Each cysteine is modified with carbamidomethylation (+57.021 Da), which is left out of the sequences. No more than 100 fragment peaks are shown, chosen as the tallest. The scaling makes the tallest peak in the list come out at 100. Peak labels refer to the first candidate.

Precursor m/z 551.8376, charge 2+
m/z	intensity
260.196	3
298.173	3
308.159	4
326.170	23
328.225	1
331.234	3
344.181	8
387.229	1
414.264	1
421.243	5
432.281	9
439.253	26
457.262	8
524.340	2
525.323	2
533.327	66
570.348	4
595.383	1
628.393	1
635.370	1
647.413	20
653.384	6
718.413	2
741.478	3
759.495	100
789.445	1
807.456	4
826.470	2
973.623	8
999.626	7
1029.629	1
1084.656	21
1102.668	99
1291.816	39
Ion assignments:
260.20 → y2+
331.23 → y3+
432.28 → y4+
533.33 → y5+
759.50 → y7+
973.62 → y8+
344.18 → b2+
457.26 → b3+
570.35 → b4+
741.48 → y7-H2O+
326.17 → b2-H2O+
439.25 → b3-H2O+
653.38 → b5-H2O+
1102.67 → prec+
Suggested sequence: EK(hib)LITTALK (0.90)
PTMs: hydroxyisobutyrylation on K2 | Chemical formula: C50H91N11O16 | Calculated monoisotopic mass: 1101.6645 Da | Error: -3.5 ppm | Intensity explained: 75% | Protein match: Dehydrogenase/reductase SDR family member 4 (Dhrs4, Q99LB2) | Location: 98-106 | Species: Mus musculus | Neutral mass: 1101.661 Da | Order not shown by the fragments: L8-K9

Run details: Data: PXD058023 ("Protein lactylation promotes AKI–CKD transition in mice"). In terms of species, the sample is from Mus musculus. Conditions of this sample: material: kidney. Proteins were digested with trypsin. The peptides were measured on timsTOF Pro. Multiply charged fragments may be listed at their singly charged m/z, since the data were charge-deconvoluted.